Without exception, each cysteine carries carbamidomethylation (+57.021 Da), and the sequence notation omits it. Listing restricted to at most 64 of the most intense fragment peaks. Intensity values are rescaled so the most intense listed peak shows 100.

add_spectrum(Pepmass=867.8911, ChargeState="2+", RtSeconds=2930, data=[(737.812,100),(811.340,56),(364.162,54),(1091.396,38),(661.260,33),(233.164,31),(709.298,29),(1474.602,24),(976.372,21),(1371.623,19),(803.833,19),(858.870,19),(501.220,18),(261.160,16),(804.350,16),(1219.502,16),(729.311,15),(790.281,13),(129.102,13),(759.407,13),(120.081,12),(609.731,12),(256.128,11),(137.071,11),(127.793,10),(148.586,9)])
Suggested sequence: IFGPTKDWECHCGK
Certainty: very high
PTMs: only the fixed ones; Calculated monoisotopic mass: 1733.7654 Da; Precursor mass error: +1.3 ppm; Intensity explained: 88%; Bond coverage: 10 of 13; Protein match: DNA-directed RNA polymerase subunit beta' (rpoC, A0ABM5M3F4); Residues: 51-64; Taxon: Bacillus atrophaeus
Matched peaks:
120.081 → Imm-F
129.102 → y1-H2O
233.164 → a2
256.128 → int GPT
261.160 → b2
364.162 → y3
501.220 → y4
661.260 → y5
709.298 → y11^2
729.311 → y12-NH3^2
737.812 → y12^2
759.407 → b7
790.281 → y6
811.340 → y13^2
858.870 → p-H2O^2
976.372 → y7
1091.396 → y8
1219.502 → y9
1371.623 → b11
1474.602 → y12

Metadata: The biological source of the sample is Bacillus atrophaeus ATCC 9372. Sample conditions: strain: ATCC 9372; material: spores; extract: SDS-PAGE single band, trypsin digest. The sample was digested using trypsin. Measured on Q Exactive HF.